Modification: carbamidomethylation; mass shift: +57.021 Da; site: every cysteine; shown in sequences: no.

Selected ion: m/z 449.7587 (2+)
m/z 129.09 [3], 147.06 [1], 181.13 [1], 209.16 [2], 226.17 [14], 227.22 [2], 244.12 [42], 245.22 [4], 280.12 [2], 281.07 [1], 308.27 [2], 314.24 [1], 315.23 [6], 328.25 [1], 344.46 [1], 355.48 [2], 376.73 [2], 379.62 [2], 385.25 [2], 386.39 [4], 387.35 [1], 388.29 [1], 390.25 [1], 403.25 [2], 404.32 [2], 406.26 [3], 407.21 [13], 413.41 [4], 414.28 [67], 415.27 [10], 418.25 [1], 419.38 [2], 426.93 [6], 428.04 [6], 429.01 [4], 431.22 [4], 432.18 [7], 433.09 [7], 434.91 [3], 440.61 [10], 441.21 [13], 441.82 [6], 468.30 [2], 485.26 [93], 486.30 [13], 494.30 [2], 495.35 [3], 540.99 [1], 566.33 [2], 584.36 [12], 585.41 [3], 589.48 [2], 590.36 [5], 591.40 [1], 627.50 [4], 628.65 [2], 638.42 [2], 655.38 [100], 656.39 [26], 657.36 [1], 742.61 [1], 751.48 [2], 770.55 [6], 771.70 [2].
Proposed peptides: {"RVNDVAPK": 0.99}
Modifications: none
Calculated monoisotopic mass: 897.5032 Da
Bonds covered: 3 of 7
From protein: Oligosaccharides import ATP-binding protein MsmX (msmX, P94360)
Location: 67-74
Ions assigned: 226.17 [y2-H2O] | 244.12 [y2] | 315.23 [y3] | 414.28 [y4] | 415.27 [y4 iso1] | 440.61 [precursor-H2O^2] | 485.26 [b4] | 486.30 [b4 iso1] | 566.33 [b5-H2O] | 584.36 [b5] | 585.41 [b5 iso1] | 655.38 [b6] | 656.39 [b6 iso1]

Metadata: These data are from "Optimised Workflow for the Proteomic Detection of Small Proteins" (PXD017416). Sample source (organism): Bacillus subtilis subsp. subtilis str. 168. Experimental condition: strain: 168 trp+; material: cells; extract: Lys-C digest; method: LTQ Orbitrap Elite, CID. How were the ions fragmented? By CID. Fragment m/z values are accurate only to about 0.5.